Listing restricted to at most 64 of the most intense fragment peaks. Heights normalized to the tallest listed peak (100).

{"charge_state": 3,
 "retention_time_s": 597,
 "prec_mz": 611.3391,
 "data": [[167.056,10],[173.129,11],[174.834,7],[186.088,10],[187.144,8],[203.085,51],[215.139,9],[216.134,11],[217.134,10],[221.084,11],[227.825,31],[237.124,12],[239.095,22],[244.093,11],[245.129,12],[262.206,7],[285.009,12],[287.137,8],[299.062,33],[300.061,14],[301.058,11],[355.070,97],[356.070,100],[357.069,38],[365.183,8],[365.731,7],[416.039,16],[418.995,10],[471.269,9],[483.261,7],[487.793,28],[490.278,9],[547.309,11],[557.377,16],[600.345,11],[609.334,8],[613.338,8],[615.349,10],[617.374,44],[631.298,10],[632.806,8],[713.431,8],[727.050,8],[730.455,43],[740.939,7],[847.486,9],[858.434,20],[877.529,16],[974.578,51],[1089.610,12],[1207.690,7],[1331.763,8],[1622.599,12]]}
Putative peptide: SKGQTLQDPFLNSLRK [0.90]
Modified residues: none; Calculated monoisotopic mass: 1830.9952 Da; Error: +0.1 ppm; Bonds covered: 7 of 15; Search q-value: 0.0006; Observed mass: 1830.995 Da; Residues the ladder does not order: S1-K2, G3-L6, N12-K16
Fragment matches:
y5 617.37
y6 730.46
y6++ 365.73
y7 877.53
y8 974.58
y8++ 487.79
y9 1089.61
y10++ 609.33
b2 216.13
b6 615.35
b8 858.43
y5-NH3 600.35
y6-NH3 713.43
int(GQT) 287.14
int(NSLR) 471.27

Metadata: The peptides come from proteins digested with trypsin. The spectra were recorded on Orbitrap Exploris 240.